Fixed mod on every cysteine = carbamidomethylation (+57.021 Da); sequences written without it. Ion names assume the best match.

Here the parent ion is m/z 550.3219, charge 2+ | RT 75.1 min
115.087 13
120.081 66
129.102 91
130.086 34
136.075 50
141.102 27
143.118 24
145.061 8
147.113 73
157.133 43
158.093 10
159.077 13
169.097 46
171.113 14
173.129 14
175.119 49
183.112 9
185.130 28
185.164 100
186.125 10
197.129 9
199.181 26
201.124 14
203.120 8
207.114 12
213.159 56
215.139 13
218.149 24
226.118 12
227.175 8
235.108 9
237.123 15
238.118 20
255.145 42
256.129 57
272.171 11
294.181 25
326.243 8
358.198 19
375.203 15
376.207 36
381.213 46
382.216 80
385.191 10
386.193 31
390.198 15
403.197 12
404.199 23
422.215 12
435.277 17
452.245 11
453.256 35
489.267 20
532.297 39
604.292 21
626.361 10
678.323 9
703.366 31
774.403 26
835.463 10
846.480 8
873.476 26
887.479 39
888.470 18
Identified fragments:
129.102 → y1-H2O
130.086 → y1-NH3
147.113 → y1
185.164 → a2
201.124 → y2-NH3
213.159 → b2
218.149 → y2
326.243 → b3
390.198 → y4
489.267 → y5
604.292 → y6
703.366 → y7
774.403 → y8
887.479 → y9
Suggested sequence: IVLAVDVGDAK (0.99)
Modifications: none
Calculated mass: 1098.6285 Da
Explained intensity: 32%
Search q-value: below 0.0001
Protein: Probable cytosol aminopeptidase (pepA, Q1LJJ6)
Residues: 173-183
Neutral mass: 1098.629 Da
Stretches of unproven order: I1-V2, G8-D9

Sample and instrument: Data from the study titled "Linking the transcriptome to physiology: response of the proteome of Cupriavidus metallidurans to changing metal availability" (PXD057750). The sample was prepared from Cupriavidus metallidurans CH34. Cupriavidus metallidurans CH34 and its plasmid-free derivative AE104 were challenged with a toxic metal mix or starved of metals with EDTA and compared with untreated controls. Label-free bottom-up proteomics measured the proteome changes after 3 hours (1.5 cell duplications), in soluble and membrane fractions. Experimental condition: medium: Tris-buffered mineral salt medium with sodium gluconate. Digested with trypsin. Acquisition details: instrument Orbitrap Exploris 480, fragmentation HCD.